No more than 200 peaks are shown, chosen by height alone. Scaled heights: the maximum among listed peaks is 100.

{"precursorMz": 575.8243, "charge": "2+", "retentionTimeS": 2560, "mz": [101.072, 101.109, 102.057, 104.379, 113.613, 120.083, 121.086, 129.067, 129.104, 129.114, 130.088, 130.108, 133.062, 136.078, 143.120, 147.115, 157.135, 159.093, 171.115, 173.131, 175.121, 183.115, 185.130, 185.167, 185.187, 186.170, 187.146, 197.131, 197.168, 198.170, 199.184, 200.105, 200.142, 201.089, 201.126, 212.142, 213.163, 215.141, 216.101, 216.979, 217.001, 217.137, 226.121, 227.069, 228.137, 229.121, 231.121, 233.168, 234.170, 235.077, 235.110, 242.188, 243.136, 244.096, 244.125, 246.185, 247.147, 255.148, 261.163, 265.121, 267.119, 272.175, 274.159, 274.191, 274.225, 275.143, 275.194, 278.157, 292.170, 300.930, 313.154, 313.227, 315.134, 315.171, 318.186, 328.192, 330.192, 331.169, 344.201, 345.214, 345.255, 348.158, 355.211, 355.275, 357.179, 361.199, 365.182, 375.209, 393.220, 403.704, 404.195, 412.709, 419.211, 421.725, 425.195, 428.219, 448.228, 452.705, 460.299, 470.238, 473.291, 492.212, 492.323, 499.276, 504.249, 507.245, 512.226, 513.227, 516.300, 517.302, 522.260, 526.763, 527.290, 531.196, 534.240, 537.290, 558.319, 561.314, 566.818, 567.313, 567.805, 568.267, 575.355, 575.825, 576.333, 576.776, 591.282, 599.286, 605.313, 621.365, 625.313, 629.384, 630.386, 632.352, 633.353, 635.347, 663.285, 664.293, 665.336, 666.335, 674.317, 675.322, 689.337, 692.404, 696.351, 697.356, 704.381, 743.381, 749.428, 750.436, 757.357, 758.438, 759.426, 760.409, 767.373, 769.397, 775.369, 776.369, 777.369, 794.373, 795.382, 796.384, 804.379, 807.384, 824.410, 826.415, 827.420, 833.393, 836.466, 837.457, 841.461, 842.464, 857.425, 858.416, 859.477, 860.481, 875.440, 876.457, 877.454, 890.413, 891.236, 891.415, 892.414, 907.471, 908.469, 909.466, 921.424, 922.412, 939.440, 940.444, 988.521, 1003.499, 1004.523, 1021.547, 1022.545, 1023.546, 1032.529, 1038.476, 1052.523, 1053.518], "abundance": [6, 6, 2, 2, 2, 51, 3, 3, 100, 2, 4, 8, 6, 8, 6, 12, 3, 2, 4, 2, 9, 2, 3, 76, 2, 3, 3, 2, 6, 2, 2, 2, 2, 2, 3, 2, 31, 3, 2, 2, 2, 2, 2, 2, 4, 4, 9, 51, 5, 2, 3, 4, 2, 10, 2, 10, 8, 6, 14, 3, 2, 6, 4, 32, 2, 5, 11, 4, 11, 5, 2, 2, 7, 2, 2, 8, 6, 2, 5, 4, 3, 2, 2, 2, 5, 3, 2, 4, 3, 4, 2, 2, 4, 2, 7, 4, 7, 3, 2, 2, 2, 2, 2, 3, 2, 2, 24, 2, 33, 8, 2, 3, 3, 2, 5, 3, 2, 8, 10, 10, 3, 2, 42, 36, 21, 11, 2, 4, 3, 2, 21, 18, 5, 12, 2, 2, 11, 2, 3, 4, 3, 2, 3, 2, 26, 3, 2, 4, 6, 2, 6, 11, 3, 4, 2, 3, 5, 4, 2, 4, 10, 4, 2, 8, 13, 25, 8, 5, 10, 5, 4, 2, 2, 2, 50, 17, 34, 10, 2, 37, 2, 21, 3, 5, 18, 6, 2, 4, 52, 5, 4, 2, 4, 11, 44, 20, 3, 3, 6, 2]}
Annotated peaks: 101.11 [a_1+]; 102.06 [imm. E]; 120.08 [imm. F]; 121.09 [imm. F isotope]; 129.11 [imm. R]; 136.08 [imm. Y]; 175.12 [y_1+]; 255.15 [y_2-NH3+]; 272.18 [y_2+]; 274.16 [b_2-H2O+]; 275.14 [b_2-NH3+]; 292.17 [b_2+]; 375.21 [b_3-H2O+]; 393.22 [b_3+]; 499.28 [y_4-NH3+]; 504.25 [b_4-H2O+]; 516.30 [y_4+]; 517.30 [y_4+ isotope]; 522.26 [b_4+]; 566.82 [prec-H2O++]; 567.31 [prec-NH3++]; 575.83 [prec++]; 629.38 [y_5+]; 630.39 [y_5+ isotope]; 635.35 [b_5+]; 841.46 [y_7-H2O+]; 842.46 [y_7-H2O+ isotope]; 859.48 [y_7+]; 860.48 [y_7+ isotope]; 1022.55 [y_8+]; 1023.55 [y_8+ isotope]
Plausible peptides: {"KYTELPFPR": 0.99}
PTMs: none
Molecular formula: C55H83N13O14
Calculated mass: 1149.6182 Da
Mass error: +13.7 ppm
Share of listed intensity explained: 24%
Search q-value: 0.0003
Order taken from the database: P6-F7
Likely also present: VLDQALSM[Oxidation]MK [z=2] - 147.12 [y_1+]; 213.16 [b_2+]; 278.16 [y_2+]; 328.19 [b_3+]; 425.20 [y_3+]; 512.23 [y_4+]; 527.29 [b_5+]; 625.31 [y_5+]; 696.35 [y_6+]; 824.41 [y_7+]; 939.44 [y_8+]; 1052.52 [y_9+]

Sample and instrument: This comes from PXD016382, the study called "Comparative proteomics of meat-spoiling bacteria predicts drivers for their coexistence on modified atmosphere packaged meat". Sample conditions: material: bacterial cells; medium: meat simulation medium; time: exponential growth phase. Digestion was done with trypsin. The peptide ions were fragmented by HCD; the mass spectrometer was Q Exactive HF-X.